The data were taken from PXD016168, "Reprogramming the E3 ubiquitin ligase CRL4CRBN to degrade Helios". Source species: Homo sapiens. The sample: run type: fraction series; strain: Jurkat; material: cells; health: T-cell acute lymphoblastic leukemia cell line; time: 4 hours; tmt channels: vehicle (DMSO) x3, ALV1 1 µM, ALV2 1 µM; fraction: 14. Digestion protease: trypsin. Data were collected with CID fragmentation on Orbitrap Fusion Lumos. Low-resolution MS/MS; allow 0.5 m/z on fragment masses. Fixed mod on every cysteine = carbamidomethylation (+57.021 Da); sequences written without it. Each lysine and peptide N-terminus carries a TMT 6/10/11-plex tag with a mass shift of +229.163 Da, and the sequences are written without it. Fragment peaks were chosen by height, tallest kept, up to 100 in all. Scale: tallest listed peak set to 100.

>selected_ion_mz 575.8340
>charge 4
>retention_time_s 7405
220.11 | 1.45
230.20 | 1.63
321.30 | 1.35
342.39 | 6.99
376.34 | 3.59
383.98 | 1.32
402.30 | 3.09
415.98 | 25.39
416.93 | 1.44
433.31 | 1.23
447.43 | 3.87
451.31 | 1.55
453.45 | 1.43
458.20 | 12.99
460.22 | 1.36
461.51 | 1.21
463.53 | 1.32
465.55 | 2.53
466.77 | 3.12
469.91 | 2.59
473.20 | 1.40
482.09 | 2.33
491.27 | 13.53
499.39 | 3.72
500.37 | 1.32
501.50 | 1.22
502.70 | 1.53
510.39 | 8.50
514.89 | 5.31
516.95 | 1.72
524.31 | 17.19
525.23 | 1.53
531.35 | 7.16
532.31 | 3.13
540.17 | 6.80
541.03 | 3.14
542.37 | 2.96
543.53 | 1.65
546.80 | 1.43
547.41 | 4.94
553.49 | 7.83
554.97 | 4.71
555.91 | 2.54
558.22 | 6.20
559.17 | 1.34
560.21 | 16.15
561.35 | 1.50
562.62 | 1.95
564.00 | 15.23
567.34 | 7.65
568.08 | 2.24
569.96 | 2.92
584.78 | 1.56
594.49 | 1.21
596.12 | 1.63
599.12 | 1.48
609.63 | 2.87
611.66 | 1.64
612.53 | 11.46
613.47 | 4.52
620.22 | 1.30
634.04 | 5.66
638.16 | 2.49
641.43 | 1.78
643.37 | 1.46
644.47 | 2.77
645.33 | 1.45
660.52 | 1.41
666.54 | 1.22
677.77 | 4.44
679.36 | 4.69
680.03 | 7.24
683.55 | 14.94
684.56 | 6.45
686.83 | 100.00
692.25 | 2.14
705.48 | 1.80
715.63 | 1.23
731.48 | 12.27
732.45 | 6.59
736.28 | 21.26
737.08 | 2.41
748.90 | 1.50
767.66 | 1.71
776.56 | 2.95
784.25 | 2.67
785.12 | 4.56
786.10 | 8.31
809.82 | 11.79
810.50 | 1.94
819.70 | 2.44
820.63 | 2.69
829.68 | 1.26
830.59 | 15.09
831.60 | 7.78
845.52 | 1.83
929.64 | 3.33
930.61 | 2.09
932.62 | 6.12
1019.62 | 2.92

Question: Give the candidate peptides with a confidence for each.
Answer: VLGLAM(+15.99)VPGHHIVSIEVQR [0.99]

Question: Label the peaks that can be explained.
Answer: 402.30 y3+ | 415.98 y7++ or b6++ | 458.20 y12+++ | 491.27 y13+++ or b12+++ | 499.39 b3+ | 500.37 b3+ iso1 | 524.31 b13+++ | 531.35 y4+ | 532.31 y4+ iso1 | 542.37 b9++ | 564.00 y15+++ | 612.53 b4+ | 613.47 b4+ iso1 | 644.47 y5+ | 645.33 y5+ iso1 | 683.55 b5+ | 684.56 b5+ iso1 | 686.83 y12++ | 731.48 y6+ | 732.45 y6+ iso1 | 736.28 y13++ or b12++ | 809.82 y14++ | 830.59 y7+ or b6+ | 929.64 b7+ | 930.61 b7+ iso1

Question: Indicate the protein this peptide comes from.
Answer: N-alpha-acetyltransferase 38, NatC auxiliary subunit (NAA38, Q9BRA0), residues 98 to 116.

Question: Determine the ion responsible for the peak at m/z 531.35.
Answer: mz=531.35; ion=y4+; description=the last 4 residues (EVQR), charge 1+

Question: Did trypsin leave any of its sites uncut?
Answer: None.